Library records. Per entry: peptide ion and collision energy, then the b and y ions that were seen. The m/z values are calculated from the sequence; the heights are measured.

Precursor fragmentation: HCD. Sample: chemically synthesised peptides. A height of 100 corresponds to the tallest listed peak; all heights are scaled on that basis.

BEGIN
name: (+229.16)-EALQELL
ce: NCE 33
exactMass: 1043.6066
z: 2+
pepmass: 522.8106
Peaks
pk 132.102 34 [y1+]
pk 245.186 49 [y2+]
pk 671.393 20 [b4+]
pk 800.435 100 [b5+]
pk 913.519 15 [b6+]
END

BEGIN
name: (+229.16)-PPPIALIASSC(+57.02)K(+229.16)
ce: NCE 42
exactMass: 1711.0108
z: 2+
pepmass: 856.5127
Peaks
pk 327.223 15 [b1+]
pk 376.276 100 [y1+]
pk 536.306 22 [y2+]
pk 623.338 26 [y3+]
pk 634.413 15 [b4+]
pk 705.450 37 [b5+]
pk 710.370 24 [y4+]
pk 781.408 41 [y5+]
pk 818.534 33 [b6+]
pk 894.492 24 [y6+]
pk 1002.655 10 [b8+]
pk 1007.576 17 [y7+]
pk 1078.613 18 [y8+]
pk 1288.750 17 [y10+]
pk 1385.802 23 [y11+]
END

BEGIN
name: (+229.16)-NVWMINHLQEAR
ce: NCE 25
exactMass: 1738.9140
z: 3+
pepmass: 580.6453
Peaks
pk 175.119 38 [y1+]
pk 246.156 49 [y2+]
pk 375.199 13 [y3+]
pk 377.204 56 [y6++]
pk 434.225 56 [y7++]
pk 443.282 26 [b2+]
pk 490.767 11 [y8++]
pk 503.257 80 [y4+]
pk 562.797 90 [b7++]
pk 616.341 100 [y5+]
pk 619.339 43 [b8++]
pk 629.361 62 [b3+]
pk 683.369 28 [b9++]
pk 747.890 47 [b10++]
pk 753.400 49 [y6+]
pk 760.401 99 [b4+]
pk 783.408 22 [b11++]
pk 867.443 70 [y7+]
pk 873.485 37 [b5+]
pk 980.527 17 [y8+]
pk 987.528 62 [b6+]
END

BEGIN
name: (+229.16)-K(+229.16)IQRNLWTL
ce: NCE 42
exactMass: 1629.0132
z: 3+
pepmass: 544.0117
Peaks
pk 132.102 91 [y1+]
pk 233.150 100 [y2+]
pk 294.218 48 [b1++]
pk 350.760 39 [b2++]
pk 414.789 52 [b3++]
pk 492.840 35 [b4++]
pk 549.861 100 [b5++]
pk 587.428 17 [b1+]
pk 606.403 96 [b6++]
pk 699.443 26 [b7++]
pk 828.571 4 [b3+]
pk 930.516 39 [y7+]
pk 1043.600 17 [y8+]
END

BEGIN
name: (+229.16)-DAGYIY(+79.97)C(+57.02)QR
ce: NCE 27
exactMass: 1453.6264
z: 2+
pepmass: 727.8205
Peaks
pk 175.119 49 [y1+]
pk 303.178 6 [y2+]
pk 345.197 100 [b1+]
pk 416.234 38 [b2+]
pk 463.208 9 [y3+]
pk 473.256 20 [b3+]
pk 636.319 29 [b4+]
pk 749.403 45 [b5+]
pk 819.322 16 [y5+]
pk 982.385 8 [y6+]
pk 992.433 22 [b6+]
pk 1039.407 23 [y7+]
pk 1110.444 47 [y8+]
pk 1152.463 12 [b7+]
pk 1280.522 19 [b8+]
END

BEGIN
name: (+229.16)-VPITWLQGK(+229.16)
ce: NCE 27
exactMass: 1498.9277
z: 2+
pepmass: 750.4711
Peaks
pk 329.239 100 [b1+]
pk 376.276 3 [y1+]
pk 426.291 1 [b2+]
pk 433.297 8 [y2+]
pk 539.375 5 [b3+]
pk 561.356 9 [y3+]
pk 586.355 23 [y8++]
pk 640.423 4 [b4+]
pk 674.440 7 [y4+]
pk 826.502 3 [b5+]
pk 860.519 4 [y5+]
pk 939.586 2 [b6+]
pk 961.567 5 [y6+]
pk 1067.645 2 [b7+]
pk 1171.704 44 [y8+]
END

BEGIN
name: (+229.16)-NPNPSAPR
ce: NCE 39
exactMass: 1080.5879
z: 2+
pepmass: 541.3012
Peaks
pk 175.119 18 [y1+]
pk 264.150 2 [y5++]
pk 272.172 18 [y2+]
pk 343.209 9 [y3+]
pk 344.213 96 [b1+]
pk 430.241 2 [y4+]
pk 441.266 7 [b2+]
pk 527.294 31 [y5+]
pk 555.309 47 [b3+]
pk 641.337 7 [y6+]
pk 652.362 2 [b4+]
pk 738.389 100 [y7+]
pk 739.394 57 [b5+]
pk 810.431 31 [b6+]
END

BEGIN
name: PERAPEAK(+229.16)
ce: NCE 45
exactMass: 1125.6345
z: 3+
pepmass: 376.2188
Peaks
pk 192.106 36 [b3++]
pk 227.103 33 [b2+]
pk 227.624 8 [b4++]
pk 276.150 1 [b5++]
pk 337.208 2 [y4++]
pk 376.276 100 [y1+]
pk 383.204 60 [b3+]
pk 447.313 38 [y2+]
pk 450.777 2 [y6++]
pk 454.241 22 [b4+]
pk 576.355 13 [y3+]
pk 673.408 7 [y4+]
pk 680.336 3 [b6+]
pk 744.445 3 [y5+]
END

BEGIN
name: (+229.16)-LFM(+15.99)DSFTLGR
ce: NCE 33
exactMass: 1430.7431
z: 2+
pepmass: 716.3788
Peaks
pk 175.119 28 [y1+]
pk 232.140 8 [y2+]
pk 343.254 58 [b1+]
pk 345.224 6 [y3+]
pk 446.272 5 [y4+]
pk 490.323 19 [b2+]
pk 593.341 5 [y5+]
pk 637.358 3 [b3+]
pk 680.373 100 [y6+]
pk 752.385 23 [b4+]
pk 795.400 8 [y7+]
pk 839.417 6 [b5+]
pk 942.435 2 [y8+]
pk 986.485 3 [b6+]
pk 1087.533 5 [b7+]
pk 1089.503 7 [y9+]
pk 1200.617 2 [b8+]
pk 1257.639 3 [b9+]
END

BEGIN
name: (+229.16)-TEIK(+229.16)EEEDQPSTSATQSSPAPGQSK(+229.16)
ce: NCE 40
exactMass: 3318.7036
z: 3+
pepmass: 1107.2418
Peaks
pk 331.218 4 [b1+]
pk 373.224 9 [y5++]
pk 376.276 16 [y1+]
pk 408.742 1 [y6++]
pk 460.260 13 [b2+]
pk 463.308 21 [y2+]
pk 465.805 3 [b4++]
pk 530.326 5 [b5++]
pk 573.345 7 [b3+]
pk 591.366 8 [y3+]
pk 594.847 6 [b6++]
pk 648.388 14 [y4+]
pk 659.369 7 [b7++]
pk 716.882 66 [b8++]
pk 745.441 100 [y5+]
pk 780.911 29 [b9++]
pk 816.478 11 [y6+]
pk 829.438 5 [b10++]
pk 872.954 7 [b11++]
pk 913.530 33 [y7+]
pk 923.478 3 [b12++]
pk 930.602 5 [b4+]
pk 966.994 3 [b13++]
pk 1000.562 9 [y8+]
pk 1002.512 3 [b14++]
pk 1053.036 1 [b15++]
pk 1059.645 6 [b5+]
pk 1087.594 10 [y9+]
pk 1188.688 5 [b6+]
pk 1215.653 3 [y10+]
pk 1316.701 3 [y11+]
pk 1317.730 6 [b7+]
pk 1387.738 2 [y12+]
pk 1432.757 22 [b8+]
pk 1474.770 2 [y13+]
pk 1560.816 11 [b9+]
END

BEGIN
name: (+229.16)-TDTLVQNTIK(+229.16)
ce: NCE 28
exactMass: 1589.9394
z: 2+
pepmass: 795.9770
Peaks
pk 331.218 16 [b1+]
pk 376.276 84 [y1+]
pk 446.245 100 [b2+]
pk 489.360 28 [y2+]
pk 547.292 30 [b3+]
pk 590.407 27 [y3+]
pk 660.377 55 [b4+]
pk 704.450 34 [y4+]
pk 759.445 71 [b5+]
pk 832.509 57 [y5+]
pk 887.504 36 [b6+]
pk 931.577 42 [y6+]
pk 1001.547 24 [b7+]
pk 1044.661 12 [y7+]
pk 1102.594 22 [b8+]
pk 1145.709 45 [y8+]
pk 1215.678 19 [b9+]
pk 1260.736 14 [y9+]
END

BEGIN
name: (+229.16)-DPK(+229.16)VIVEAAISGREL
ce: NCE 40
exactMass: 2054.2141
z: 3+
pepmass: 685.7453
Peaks
pk 345.197 100 [b1+]
pk 400.258 24 [b3++]
pk 417.246 4 [y3+]
pk 449.792 49 [b4++]
pk 474.267 6 [y4+]
pk 506.334 50 [b5++]
pk 555.868 25 [b6++]
pk 561.299 13 [y5+]
pk 620.389 47 [b7++]
pk 628.864 7 [y12++]
pk 655.908 43 [b8++]
pk 674.383 12 [y6+]
pk 691.426 39 [b9++]
pk 745.420 17 [y7+]
pk 807.493 5 [y13++]
pk 816.457 27 [y8+]
pk 856.019 74 [y14++]
pk 945.500 20 [y9+]
pk 1044.568 27 [y10+]
pk 1157.652 16 [y11+]
pk 1256.721 11 [y12+]
END

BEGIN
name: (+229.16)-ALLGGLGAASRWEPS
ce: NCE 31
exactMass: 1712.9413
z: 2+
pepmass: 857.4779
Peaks
pk 106.050 1 [y1+]
pk 203.103 23 [y2+]
pk 301.207 30 [b1+]
pk 414.291 39 [b2+]
pk 527.375 31 [b3+]
pk 584.397 9 [b4+]
pk 598.869 19 [b11++]
pk 641.418 7 [b5+]
pk 674.326 2 [y5+]
pk 691.909 7 [b12++]
pk 754.502 10 [b6+]
pk 756.430 100 [b13++]
pk 761.358 3 [y6+]
pk 804.957 8 [b14++]
pk 811.524 5 [b7+]
pk 832.395 3 [y7+]
pk 882.561 6 [b8+]
pk 903.432 2 [y8+]
pk 953.598 4 [b9+]
pk 960.453 8 [y9+]
pk 1040.630 2 [b10+]
pk 1073.537 2 [y10+]
pk 1130.559 4 [y11+]
pk 1187.580 16 [y12+]
pk 1300.664 8 [y13+]
pk 1413.749 4 [y14+]
pk 1511.853 1 [b13+]
END